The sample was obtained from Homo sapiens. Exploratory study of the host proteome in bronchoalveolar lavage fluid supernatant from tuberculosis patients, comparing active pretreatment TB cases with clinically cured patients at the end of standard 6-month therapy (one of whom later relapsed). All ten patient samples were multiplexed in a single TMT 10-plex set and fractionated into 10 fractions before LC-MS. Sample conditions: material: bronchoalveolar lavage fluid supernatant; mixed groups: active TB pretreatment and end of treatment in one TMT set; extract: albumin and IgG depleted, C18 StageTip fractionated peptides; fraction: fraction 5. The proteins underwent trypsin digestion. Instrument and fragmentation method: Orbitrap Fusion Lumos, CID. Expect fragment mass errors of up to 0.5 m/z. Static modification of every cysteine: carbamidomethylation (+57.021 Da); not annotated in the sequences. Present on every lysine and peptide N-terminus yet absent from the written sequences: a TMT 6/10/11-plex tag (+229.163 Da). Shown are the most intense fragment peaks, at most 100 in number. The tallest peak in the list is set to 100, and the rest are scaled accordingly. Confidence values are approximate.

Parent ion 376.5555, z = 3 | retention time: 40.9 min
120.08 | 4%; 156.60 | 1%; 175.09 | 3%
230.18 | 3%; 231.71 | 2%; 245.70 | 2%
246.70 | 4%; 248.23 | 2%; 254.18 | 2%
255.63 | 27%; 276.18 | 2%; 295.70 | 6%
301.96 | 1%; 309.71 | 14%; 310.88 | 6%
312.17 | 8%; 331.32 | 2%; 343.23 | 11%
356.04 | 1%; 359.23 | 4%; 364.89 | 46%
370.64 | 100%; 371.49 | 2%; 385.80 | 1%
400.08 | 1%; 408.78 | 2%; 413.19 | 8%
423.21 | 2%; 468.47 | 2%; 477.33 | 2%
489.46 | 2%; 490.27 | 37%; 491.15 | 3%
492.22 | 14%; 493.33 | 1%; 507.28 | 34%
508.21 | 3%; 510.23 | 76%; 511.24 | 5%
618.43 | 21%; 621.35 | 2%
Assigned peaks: 120.08 (imm F); 175.09 (y(1)); 255.63 (y(4)++); 309.71 (b(3)++); 312.17 (y(2)); 343.23 (b(1)); 370.64 (parent-H2O+++); 408.78 (b(5)++); 413.19 (y(3)); 477.33 (b(6)++); 490.27 (b(2)); 491.15 (b(2) M+1); 492.22 (y(4)-H2O); 493.33 (y(4)-H2O M+1); 510.23 (y(4)); 511.24 (y(4) M+1); 618.43 (b(3))
Possible sequences:
1. LFQPTHR, 0.99
Modifications: only the fixed ones
Formula: C49[13C]4H83N14[15N]O12
Monoisotopic mass: 1126.6450 Da
Error: -0.3 ppm
Cleavages seen: 6 of 6
Protein: Lactoperoxidase (LPO, P22079)
Organism: Homo sapiens
Neutral mass: 1126.645 Da
Order not shown by the fragments: none